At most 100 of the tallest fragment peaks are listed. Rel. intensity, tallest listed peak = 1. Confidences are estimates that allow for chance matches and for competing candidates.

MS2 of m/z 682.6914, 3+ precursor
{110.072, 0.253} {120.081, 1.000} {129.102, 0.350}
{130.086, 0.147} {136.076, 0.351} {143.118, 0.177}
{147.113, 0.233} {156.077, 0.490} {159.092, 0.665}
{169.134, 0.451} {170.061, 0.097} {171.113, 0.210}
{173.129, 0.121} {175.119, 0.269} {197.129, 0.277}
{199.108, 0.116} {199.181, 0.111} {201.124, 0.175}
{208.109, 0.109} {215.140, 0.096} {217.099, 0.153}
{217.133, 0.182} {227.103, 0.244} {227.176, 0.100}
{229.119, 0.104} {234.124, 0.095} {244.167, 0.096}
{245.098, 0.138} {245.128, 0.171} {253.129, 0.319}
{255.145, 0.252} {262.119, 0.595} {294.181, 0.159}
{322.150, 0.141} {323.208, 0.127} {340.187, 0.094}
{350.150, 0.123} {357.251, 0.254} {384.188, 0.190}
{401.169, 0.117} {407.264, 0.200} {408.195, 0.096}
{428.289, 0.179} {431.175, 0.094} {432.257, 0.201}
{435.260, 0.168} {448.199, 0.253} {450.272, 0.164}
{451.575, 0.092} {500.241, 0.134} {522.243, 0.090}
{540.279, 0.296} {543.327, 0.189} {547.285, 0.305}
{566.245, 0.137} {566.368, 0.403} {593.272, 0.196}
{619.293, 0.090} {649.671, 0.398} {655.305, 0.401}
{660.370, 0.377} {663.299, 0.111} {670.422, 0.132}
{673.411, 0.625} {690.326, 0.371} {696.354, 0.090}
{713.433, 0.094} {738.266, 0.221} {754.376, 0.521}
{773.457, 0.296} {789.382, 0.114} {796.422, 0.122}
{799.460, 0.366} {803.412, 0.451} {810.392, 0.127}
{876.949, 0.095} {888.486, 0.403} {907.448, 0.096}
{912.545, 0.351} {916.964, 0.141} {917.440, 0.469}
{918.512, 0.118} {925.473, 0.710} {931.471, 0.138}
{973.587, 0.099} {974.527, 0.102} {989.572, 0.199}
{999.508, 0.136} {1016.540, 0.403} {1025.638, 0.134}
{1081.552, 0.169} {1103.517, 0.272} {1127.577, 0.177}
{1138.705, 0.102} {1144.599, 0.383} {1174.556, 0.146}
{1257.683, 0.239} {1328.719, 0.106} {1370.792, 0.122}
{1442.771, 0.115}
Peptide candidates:
#1 VPPFYNAIQQDLLDEKR (prob. 99%)
Modifications: none
Formula: C93H144N24O28
Bonds covered: 15 of 16
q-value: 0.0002
Species: Saccharomyces cerevisiae
Order not shown by the fragments: E15-K16
Marked peaks: 120.081 immonium F; 136.076 immonium Y; 169.134 a2+; 175.119 y1+; 197.129 b2+; 294.181 b3+; 408.195 int PFY; 432.257 y3+; 547.285 y4+; 593.272 int PFYNA; 619.293 int PPFYN; 649.671 y16+++; 660.370 y5+; 690.326 int PPFYNA; 773.457 y6+; 789.382 b7+; 803.412 y13++; 876.949 y14++; 888.486 y7+; 916.964 y15-NH3++; 925.473 y15++; 999.508 y8-NH3+; 1016.540 y8+; 1127.577 y9-NH3+; 1144.599 y9+; 1257.683 y10+; 1328.719 y11+; 1442.771 y12+

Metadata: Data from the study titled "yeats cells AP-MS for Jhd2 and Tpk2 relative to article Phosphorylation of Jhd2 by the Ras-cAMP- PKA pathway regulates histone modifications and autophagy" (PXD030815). Organism: Saccharomyces cerevisiae. Recorded for this sample: material: affinity-purified protein complexes from cell lysate; medium: YPD rich medium; time: grown to OD600 1.0; extract: anti-FLAG or IgG bead affinity purification, on-bead trypsin digest. Peptides were produced with trypsin as the protease. Spectra were acquired by HCD fragmentation; the instrument was Q Exactive HF.